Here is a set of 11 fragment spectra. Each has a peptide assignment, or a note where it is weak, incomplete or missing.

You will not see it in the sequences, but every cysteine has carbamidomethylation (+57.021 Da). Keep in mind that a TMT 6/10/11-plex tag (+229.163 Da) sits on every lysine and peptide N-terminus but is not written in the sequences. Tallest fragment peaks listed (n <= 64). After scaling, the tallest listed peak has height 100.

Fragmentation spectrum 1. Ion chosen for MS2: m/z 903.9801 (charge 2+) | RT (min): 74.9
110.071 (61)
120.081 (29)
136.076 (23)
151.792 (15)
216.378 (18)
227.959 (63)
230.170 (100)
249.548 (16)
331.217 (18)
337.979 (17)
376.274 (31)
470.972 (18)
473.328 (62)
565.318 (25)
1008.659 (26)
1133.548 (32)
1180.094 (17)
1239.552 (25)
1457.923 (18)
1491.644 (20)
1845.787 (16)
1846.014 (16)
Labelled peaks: none made
Top hit: no peptide assigned

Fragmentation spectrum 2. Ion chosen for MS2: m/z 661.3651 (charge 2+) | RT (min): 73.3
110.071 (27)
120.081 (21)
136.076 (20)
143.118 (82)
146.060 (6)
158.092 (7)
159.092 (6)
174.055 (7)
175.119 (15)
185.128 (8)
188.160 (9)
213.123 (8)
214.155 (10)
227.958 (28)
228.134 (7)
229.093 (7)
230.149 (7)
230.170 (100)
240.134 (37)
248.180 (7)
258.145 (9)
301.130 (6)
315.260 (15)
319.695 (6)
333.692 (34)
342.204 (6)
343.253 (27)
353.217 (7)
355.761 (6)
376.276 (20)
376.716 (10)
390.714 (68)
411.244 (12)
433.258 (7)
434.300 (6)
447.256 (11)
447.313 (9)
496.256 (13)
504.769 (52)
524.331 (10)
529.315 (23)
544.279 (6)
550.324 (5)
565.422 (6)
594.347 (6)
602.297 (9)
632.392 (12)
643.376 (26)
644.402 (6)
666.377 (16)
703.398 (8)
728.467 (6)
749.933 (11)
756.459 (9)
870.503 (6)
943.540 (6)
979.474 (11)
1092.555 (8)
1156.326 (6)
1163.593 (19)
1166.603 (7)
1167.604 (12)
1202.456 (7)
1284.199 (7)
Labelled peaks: y1 +R (175.119), y7 (979.474), b1 +L (343.253), b3 +WN (643.376), b4 +L (756.459), b5 +N (870.503), y1-NH3 (158.092), a1 (315.260), a4 (728.467), imm. Y (136.076), imm. W (159.092), whole tag (230.170)
Top hit: LWNLNNYR
Conf.: likely

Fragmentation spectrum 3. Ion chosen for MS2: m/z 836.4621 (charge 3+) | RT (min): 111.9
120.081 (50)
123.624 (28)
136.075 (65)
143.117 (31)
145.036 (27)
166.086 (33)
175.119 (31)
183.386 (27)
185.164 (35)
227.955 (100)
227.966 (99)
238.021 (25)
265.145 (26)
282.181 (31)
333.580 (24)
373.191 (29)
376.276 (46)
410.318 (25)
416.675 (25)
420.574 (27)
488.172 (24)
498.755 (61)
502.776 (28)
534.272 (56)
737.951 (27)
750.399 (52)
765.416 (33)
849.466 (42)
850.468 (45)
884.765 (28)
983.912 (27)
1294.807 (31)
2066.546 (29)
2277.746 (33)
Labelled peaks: none made
Top hit: no confident match

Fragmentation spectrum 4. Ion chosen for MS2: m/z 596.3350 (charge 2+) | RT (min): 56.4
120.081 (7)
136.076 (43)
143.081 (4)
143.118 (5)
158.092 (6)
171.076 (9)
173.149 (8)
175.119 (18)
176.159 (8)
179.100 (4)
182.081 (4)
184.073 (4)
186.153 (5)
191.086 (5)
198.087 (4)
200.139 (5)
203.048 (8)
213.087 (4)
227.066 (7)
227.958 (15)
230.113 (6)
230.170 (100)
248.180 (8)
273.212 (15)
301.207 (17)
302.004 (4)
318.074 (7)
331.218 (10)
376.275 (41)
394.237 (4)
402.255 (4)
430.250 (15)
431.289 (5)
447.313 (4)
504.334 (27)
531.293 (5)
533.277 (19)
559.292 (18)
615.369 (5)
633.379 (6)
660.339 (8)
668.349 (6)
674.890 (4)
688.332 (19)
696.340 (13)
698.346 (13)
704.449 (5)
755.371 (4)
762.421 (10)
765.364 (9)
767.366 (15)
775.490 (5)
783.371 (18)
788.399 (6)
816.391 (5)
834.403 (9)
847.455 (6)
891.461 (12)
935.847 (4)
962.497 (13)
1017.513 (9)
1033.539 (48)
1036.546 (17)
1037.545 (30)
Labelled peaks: none made
Top hit: no reliable match

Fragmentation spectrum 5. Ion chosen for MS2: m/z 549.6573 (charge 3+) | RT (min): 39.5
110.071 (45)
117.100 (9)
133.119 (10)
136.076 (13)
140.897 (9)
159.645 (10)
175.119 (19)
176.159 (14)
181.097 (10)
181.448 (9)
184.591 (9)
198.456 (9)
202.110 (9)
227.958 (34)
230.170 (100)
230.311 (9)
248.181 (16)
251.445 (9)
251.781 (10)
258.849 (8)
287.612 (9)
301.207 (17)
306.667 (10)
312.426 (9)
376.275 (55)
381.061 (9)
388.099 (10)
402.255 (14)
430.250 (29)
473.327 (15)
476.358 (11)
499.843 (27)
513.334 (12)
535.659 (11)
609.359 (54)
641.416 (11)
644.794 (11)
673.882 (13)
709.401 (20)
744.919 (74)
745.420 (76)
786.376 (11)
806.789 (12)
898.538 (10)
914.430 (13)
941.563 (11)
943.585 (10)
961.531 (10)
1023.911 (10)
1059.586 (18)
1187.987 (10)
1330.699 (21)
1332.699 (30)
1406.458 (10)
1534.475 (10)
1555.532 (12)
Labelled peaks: y1 +K (376.275), y6++ (609.359), y7++ +E (673.882), b1 +A (301.207), b2 +E (430.250), b6 (914.430), a2 (402.255), whole tag (230.170)
Top hit: AEPEEEKK
Conf.: possible

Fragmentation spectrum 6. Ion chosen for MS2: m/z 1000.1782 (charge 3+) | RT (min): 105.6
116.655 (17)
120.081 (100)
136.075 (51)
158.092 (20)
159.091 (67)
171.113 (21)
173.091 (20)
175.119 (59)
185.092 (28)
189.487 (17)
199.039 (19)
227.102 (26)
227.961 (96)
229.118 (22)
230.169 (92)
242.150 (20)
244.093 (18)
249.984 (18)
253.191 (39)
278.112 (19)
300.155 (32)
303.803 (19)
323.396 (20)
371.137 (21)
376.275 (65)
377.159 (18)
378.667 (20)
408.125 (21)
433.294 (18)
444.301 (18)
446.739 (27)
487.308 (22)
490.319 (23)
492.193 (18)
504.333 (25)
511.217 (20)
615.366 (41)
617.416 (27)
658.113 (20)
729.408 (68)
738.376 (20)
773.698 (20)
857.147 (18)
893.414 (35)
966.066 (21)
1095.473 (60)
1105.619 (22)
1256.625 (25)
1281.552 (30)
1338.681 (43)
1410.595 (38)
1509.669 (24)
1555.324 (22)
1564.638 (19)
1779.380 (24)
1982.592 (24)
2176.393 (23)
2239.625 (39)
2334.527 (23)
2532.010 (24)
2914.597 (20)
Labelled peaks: y1 +K (376.275), y2 +Q (504.333), y3 +L (617.416), b6 (893.414), b8 +SD (1095.473), b9 +W (1281.552), b10 +E (1410.595), b11 +V (1509.669), y2-NH3 (487.308), LGE internal (300.155), imm. F (120.081), imm. W (159.091), whole tag (230.169)
Top hit: ENFSADSDWEVFNAQLGEILQK
Conf.: probable

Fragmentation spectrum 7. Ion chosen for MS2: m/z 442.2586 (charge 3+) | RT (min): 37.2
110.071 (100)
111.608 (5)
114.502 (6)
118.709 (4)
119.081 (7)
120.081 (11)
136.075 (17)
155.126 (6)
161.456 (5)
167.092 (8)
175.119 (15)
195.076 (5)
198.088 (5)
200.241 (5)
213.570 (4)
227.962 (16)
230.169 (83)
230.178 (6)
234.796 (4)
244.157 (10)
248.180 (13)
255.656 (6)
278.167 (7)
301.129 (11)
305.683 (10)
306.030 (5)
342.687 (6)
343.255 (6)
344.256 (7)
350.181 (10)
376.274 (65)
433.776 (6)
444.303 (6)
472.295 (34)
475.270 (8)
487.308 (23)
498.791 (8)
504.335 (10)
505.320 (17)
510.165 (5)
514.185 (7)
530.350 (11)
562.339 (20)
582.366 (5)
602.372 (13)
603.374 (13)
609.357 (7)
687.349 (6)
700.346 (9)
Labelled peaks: y1 +K (376.274), y2 +E (505.320), y3 +P (602.372), b1 +I (343.255), b2 +E (472.295), b3 +H (609.357), y2-H2O (487.308), y2-H2O++ (244.157), a2 (444.303), imm. H (110.071), whole tag (230.169)
Top hit: IEHNPEK
Conf.: probable

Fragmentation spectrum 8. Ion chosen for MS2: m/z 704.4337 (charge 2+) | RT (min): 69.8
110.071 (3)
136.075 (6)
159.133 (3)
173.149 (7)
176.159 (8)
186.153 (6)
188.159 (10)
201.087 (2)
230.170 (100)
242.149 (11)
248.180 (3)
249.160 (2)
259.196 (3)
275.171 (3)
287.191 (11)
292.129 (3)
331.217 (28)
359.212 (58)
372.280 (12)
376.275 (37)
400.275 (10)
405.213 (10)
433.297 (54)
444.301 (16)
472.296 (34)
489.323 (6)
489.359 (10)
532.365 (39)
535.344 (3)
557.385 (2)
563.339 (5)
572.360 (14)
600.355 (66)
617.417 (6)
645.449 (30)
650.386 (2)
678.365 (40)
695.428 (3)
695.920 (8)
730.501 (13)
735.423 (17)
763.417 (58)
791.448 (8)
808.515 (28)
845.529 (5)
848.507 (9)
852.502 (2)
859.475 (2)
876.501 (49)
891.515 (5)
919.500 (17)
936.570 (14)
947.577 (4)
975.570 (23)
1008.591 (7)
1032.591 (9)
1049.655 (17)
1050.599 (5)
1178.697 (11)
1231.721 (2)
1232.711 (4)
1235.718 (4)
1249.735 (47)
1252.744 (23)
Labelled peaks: y1 +K (376.275), y2 +G (433.297), y3 +V (532.365), y4 +L (645.449), y5 +Y (808.515), y6 +Q (936.570), y7 +L (1049.655), b1 +E (359.212), b2 +L (472.296), b3 +Q (600.355), b4 +Y (763.417), b5 +L (876.501), b6 +V (975.570), b7 +G (1032.591), b5-NH3 (859.475), a1 (331.217), a2 (444.301), a3 (572.360), a4 (735.423), a5 (848.507), a6 (947.577), parent-H2O++ (695.428), parent-NH3++ (695.920), LQ internal (242.149), QY internal (292.129), LQY internal (405.213), imm. Y (136.075), whole tag (230.170)
Top hit: ELQYLVGK
Conf.: confident

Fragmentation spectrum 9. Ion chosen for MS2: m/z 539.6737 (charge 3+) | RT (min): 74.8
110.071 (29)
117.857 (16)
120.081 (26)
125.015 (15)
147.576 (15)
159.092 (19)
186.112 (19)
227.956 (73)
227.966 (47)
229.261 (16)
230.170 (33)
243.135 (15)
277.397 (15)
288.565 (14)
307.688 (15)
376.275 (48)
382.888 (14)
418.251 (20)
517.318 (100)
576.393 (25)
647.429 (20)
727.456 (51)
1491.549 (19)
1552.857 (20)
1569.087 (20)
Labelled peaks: none made
Top hit: unknown

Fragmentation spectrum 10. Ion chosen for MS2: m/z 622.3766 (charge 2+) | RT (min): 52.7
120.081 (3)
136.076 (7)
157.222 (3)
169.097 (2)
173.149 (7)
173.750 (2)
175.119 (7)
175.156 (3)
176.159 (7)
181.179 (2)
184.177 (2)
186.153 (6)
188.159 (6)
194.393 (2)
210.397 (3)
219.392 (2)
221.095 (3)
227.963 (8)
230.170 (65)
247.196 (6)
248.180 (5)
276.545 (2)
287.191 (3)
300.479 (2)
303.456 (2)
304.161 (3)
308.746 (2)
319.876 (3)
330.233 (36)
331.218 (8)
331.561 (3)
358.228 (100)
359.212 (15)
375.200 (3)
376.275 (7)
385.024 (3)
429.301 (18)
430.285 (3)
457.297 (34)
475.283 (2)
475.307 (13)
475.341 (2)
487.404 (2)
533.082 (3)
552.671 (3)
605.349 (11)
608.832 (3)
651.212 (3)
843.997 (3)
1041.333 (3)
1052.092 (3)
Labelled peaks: none made
Top hit: unknown

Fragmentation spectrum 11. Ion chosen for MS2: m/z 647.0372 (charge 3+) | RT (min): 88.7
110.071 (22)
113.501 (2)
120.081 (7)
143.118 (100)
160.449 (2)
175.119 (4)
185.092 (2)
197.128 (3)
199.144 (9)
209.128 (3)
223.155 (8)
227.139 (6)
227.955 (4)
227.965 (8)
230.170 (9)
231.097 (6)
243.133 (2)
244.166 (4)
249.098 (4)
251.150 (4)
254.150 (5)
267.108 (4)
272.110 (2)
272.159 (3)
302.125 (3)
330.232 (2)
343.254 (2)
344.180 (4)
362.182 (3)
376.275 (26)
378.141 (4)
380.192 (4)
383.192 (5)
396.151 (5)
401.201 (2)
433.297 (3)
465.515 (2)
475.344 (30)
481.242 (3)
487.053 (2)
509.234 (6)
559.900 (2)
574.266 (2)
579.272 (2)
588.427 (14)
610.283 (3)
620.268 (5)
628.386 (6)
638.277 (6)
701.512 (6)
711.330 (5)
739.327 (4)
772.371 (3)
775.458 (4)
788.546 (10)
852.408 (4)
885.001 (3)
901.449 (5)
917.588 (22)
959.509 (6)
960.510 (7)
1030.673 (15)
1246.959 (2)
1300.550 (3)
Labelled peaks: y1 +K (376.275), y2 +V (475.344), y3 +L (588.427), y4 +I (701.512), y5 +S (788.546), y11++ (775.458), imm. F (120.081), whole tag (230.170)
Top hit: CFM[Oxidation]RDPVSILVK
Conf.: likely

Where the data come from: Material from Drosophila melanogaster was analysed. The sample: material: embryos; time: 18-24 h after egg laying; extract: anti-HA immunoprecipitation; mixed conditions: BRWD3-HA IP and Oregon-R control IP, 3 replicates each. The peptides come from proteins digested with trypsin. The spectra come from Orbitrap Fusion, and fragmentation was by HCD.